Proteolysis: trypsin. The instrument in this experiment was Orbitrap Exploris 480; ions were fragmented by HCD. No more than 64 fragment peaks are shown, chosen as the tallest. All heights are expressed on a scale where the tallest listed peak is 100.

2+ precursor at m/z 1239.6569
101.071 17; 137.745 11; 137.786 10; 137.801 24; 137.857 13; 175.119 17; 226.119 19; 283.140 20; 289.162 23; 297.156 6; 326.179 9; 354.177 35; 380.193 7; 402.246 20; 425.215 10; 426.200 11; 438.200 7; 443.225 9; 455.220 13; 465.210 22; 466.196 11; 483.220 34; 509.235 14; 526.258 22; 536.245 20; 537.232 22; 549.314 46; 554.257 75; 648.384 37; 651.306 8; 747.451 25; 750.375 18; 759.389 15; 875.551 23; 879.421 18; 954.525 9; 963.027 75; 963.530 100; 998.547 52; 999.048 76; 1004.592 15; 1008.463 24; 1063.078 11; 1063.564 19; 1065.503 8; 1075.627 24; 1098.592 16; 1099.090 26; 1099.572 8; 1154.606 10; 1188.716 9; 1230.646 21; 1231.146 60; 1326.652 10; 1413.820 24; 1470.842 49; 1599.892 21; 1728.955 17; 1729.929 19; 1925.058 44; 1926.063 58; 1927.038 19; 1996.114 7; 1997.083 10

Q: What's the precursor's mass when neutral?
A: 2477.299 Da, which is the difference m/z − 1.00728 multiplied by 2.

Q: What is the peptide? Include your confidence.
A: GPQAEAPVEEGPQLAEKVVFINR
Match probability: 99%

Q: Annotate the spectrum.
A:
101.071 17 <imm. Q>; 137.745 11 <?>; 137.786 10 <?>; 137.801 24 <?>; 137.857 13 <?>; 175.119 17 <y1>; 226.119 19 <internal PQ>; 283.140 20 <b3>; 289.162 23 <y2>; 297.156 6 <internal PQA>; 326.179 9 <?>; 354.177 35 <b4>; 380.193 7 <?>; 402.246 20 <y3>; 425.215 10 <?>; 426.200 11 <internal PQAE>; 438.200 7 <?>; 443.225 9 <?>; 455.220 13 <?>; 465.210 22 <b5-18>; 466.196 11 <b5-17>; 483.220 34 <b5>; 509.235 14 <?>; 526.258 22 <a6>; 536.245 20 <b6-18>; 537.232 22 <b6-17>; 549.314 46 <y4>; 554.257 75 <b6>; 648.384 37 <y5>; 651.306 8 <b7>; 747.451 25 <y6>; 750.375 18 <b8>; 759.389 15 <?>; 875.551 23 <y7>; 879.421 18 <b9>; 954.525 9 <?>; 963.027 75 <y17(2+)>; 963.530 100 <y17(2+)+i>; 998.547 52 <y18(2+)>; 999.048 76 <y18(2+)+i>; 1004.592 15 <y8>; 1008.463 24 <b10>; 1063.078 11 <y19(2+)>; 1063.564 19 <?>; 1065.503 8 <?>; 1075.627 24 <y9>; 1098.592 16 <y20(2+)>; 1099.090 26 <y20(2+)+i>; 1099.572 8 <?>; 1154.606 10 <?>; 1188.716 9 <y10>; 1230.646 21 <prec-18(2+)>; 1231.146 60 <prec-17(2+)>; 1326.652 10 <?>; 1413.820 24 <y12>; 1470.842 49 <y13>; 1599.892 21 <y14>; 1728.955 17 <?>; 1729.929 19 <?>; 1925.058 44 <y17>; 1926.063 58 <y17+i>; 1927.038 19 <?>; 1996.114 7 <?>; 1997.083 10 <?>

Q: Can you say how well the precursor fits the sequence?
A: Calculated m/z 1239.6530 implies an error of +3.1 ppm.

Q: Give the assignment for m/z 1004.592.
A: The peak at m/z 1004.592 is the ion y8, which here means the last 8 residues (EKVVFINR), charge 1+.

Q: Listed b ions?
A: b3, b4, b5, b6, b7, b8, b9 and b10.